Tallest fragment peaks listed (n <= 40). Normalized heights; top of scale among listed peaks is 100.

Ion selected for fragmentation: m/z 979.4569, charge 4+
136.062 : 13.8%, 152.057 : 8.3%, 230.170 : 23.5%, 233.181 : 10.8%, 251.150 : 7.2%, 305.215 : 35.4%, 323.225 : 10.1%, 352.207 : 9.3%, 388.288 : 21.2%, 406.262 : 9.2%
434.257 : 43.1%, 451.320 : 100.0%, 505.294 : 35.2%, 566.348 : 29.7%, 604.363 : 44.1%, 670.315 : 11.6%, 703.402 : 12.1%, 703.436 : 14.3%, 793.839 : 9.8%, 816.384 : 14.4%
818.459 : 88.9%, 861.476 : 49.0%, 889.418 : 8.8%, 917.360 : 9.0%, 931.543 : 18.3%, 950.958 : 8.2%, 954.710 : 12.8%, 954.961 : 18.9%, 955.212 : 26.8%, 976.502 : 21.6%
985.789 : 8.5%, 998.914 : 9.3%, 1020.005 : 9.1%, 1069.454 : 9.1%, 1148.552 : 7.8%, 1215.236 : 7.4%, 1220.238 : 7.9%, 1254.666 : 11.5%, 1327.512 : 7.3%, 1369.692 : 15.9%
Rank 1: [+304.2071]-EAVVDLHADDS[+79.9663]RISEDETERNGDDGTHDK[+304.2071] via the M+1 peak [tentative, 55%]; or [+304.2071]-EAVVDLHADDSRIS[+79.9663]EDETERNGDDGTHDK[+304.2071] via the M+1 peak [tentative, 40%]
The peaks do not settle the modification site.
Protein: Apoptotic chromatin condensation inducer in the nucleus (Acin1, Q9JIX8) | Residues: 885-913 | Protein's organism: Mus musculus | Neutral mass: 3913.798 Da (M+1 peak)
Assigned peaks under the best match: LH internal = 251.150 | cleaved tag = 305.215 | y3^2+ = 352.207 | a1 = 406.262 | b1 = 434.257 | y1 = 451.320 | b2 = 505.294 | y2 = 566.348 | b3 = 604.363 | y3 = 703.402 | b4 = 703.436 | y12-17^2+ = 816.384 | b5 = 818.459 | y5 = 861.476 | y13^2+ = 889.418 | b6 = 931.543 | prec-98^4+ = 954.710 | prec-98^4+ isotope = 954.961 | prec-98^4+ 2nd isotope = 955.212 | y6 = 976.502 | b16-98^2+ = 1020.005 | y8 = 1148.552 | b9 = 1254.666 | b10 = 1369.692

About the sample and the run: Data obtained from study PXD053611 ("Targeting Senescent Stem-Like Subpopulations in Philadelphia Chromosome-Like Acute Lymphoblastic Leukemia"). The origin of the sample is Mus musculus. Experimental condition: run type: fraction series; material: leukemia cells from xenograft; health: CRLF2-rearranged Ph-like B-cell acute lymphoblastic leukemia; treatment: ruxolitinib in vivo; extract: TiO2 phosphopeptide enrichment; mixed channels: ruxolitinib 0, 3, 7, 28, 56 days in two xenograft models; fraction: 11. Proteins were subjected to digestion with trypsin. Measured on Q Exactive HF (HCD).